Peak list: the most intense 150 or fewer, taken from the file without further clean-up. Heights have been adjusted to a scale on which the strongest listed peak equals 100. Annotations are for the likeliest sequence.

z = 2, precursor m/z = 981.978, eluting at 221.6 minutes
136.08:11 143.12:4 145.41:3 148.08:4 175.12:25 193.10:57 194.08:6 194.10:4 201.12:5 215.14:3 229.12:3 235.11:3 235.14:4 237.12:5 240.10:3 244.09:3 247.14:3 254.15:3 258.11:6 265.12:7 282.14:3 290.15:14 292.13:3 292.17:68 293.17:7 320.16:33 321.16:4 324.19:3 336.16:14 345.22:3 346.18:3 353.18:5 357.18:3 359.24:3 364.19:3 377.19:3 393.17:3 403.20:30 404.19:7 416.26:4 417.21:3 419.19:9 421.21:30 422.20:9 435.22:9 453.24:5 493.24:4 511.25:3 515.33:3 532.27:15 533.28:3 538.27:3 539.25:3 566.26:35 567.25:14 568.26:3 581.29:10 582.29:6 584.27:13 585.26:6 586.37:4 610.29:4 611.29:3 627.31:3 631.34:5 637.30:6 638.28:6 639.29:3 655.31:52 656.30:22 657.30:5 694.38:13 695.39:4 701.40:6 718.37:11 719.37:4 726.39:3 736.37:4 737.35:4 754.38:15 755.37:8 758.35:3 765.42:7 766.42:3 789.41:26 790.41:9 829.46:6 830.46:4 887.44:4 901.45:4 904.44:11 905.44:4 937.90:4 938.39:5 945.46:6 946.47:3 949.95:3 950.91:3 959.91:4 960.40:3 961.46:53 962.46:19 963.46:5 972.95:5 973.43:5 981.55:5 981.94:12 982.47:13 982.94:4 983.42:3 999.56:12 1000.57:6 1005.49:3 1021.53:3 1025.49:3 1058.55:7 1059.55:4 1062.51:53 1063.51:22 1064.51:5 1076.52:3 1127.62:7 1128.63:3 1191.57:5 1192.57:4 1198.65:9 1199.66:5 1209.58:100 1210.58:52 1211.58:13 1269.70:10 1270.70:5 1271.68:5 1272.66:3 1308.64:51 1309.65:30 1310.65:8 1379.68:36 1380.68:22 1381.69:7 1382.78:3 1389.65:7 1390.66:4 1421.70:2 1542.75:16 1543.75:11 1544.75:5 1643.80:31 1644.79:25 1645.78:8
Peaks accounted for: 175.12 (y1), 290.15 (y2), 419.19 (y3), 532.27 (y4), 631.34 (y5), 718.37 (y6), 789.41 (y7), 904.44 (y8), 961.46 (y9), 1062.51 (y10), 1209.58 (y11), 1308.64 (y12), 1379.68 (y13), 1542.75 (y14), 1643.80 (y15), 320.16 (b2), 421.21 (b3), 584.27 (b4), 655.31 (b5), 754.38 (b6), 901.45 (b7), 1191.57 (y11-18), 403.20 (b3-18), 566.26 (b4-18), 637.30 (b5-18), 736.37 (b6-18), 193.10 (a1), 292.17 (a2), 627.31 (a5), 201.12 (VT internal), 235.11 (YA internal), 237.12 (TY-28 internal), 244.09 (GDA internal), 247.14 (VF internal), 265.12 (TY internal), 336.16 (TYA internal), 346.18 (VTY-18 internal), 364.19 (VTY internal), 435.22 (VTYA internal), 136.08 (imm Y), 194.10 (a1 isotope), 321.16 (b2 isotope), 533.28 (y4 isotope), 719.37 (y6 isotope), 755.37 (b6 isotope), 790.41 (y7 isotope), 905.44 (y8 isotope), 962.46 (y9 isotope), 963.46 (y9 2nd isotope), 1063.51 (y10 isotope), 1064.51 (y10 2nd isotope), 1192.57 (y11-18 isotope), 1210.58 (y11 isotope), 1211.58 (y11 2nd isotope), 1309.65 (y12 isotope), 1310.65 (y12 2nd isotope), 1380.68 (y13 isotope), 1381.69 (y13 2nd isotope), 1543.75 (y14 isotope), 1544.75 (y14 2nd isotope), 1644.79 (y15 isotope)
Leading candidate: [+57.0215]-YVTYAVFTGDASVLEDR, 0.50
Measured neutral mass: 1961.941 Da

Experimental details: enzyme=trypsin. Mass spectrometer Q Exactive, fragmentation HCD.